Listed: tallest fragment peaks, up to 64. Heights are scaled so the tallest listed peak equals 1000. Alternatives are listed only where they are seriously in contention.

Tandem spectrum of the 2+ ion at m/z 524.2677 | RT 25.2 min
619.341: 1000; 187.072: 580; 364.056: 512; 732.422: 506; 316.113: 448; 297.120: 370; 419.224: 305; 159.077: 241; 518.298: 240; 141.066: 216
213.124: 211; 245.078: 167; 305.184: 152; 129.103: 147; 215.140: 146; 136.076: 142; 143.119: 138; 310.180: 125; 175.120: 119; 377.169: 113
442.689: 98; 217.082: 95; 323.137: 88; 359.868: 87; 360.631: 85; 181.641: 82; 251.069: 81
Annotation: 305.184 is y3; 419.224 is y4; 518.298 is y5; 619.341 is y6; 310.180 is y6^2; 732.422 is y7; 187.072 is b2; 316.113 is b3; 129.103 is y1-H2O; 159.077 is a2; 215.140 is int(IT); 217.082 is int(DE-CO); 245.078 is int(DE)
Top hit: ADEITVNTGK 0.99
Chemical formula: C43H74N12O18 | Calculated mass: 1046.5244 Da | Intensity explained: 64% | Bond coverage: 6 of 9 | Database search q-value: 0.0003 | Species: Aspergillus oryzae | Precursor neutral mass: 1046.521 Da | Residues the ladder does not order: A1-D2, T8-K10

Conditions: Species in the dataset: Lathyrus oleraceus and Aspergillus oryzae RIB40. The study asks how spore inoculum size affects solid-state fermentation of whole yellow pea by Aspergillus oryzae, grown for 7 days. Aqueous extracts of colonized peas from different inoculum sizes were compared by secretome proteomics, alongside enzyme assays, colonization, biomass loss and sporulation. Recorded for this sample: material: aqueous extract of colonized pea; time: 7 days; medium: whole yellow pea (solid-state fermentation). The protein sample was treated with trypsin for digestion. For these measurements the instrument was Orbitrap Exploris 480.